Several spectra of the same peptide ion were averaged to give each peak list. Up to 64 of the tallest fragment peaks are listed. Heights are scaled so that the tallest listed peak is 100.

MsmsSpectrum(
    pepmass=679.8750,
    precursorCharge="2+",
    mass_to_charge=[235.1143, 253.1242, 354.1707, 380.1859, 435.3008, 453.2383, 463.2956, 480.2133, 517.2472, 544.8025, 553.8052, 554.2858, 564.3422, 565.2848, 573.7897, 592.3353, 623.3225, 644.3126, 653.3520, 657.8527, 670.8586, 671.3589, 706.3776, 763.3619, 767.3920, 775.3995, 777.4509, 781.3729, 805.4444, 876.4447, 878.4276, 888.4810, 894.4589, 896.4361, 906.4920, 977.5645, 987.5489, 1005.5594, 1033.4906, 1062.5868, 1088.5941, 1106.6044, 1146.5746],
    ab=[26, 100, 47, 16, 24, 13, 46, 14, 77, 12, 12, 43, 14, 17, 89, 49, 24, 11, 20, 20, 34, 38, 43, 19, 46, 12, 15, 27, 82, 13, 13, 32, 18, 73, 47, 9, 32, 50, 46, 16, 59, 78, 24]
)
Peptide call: LVLHENVTVTPH
Estimated confidence: 99%
Could also be: -
Explained intensity: 90%; Bond coverage: 10 of 11; Stretches of unproven order: P11-H12
What each peak is: y2-18 = 235.1143, y2 = 253.1242, y3 = 354.1707, internal LHE = 380.1859, a4 = 435.3008, y4 = 453.2383, b4 = 463.2956, internal HENV = 480.2133, y9^2 = 517.2472, b10-18^2 = 544.8025, b10^2 = 553.8052, y5 = 554.2858, a5 = 564.3422, y10^2 = 573.7897, b5 = 592.3353, y11^2 = 623.3225, y6 = 653.3520, prec-18^2 = 670.8586, prec-18^2 M+1 = 671.3589, b6 = 706.3776, y7 = 767.3920, a7 = 777.4509, b7 = 805.4444, y8-18 = 878.4276, b8-18 = 888.4810, y8 = 896.4361, b8 = 906.4920, a9 = 977.5645, b9-18 = 987.5489, b9 = 1005.5594, y9 = 1033.4906, b10-18 = 1088.5941, b10 = 1106.6044, y10 = 1146.5746

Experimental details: Origin (species): Zea mays. Fragment ions were generated by CID.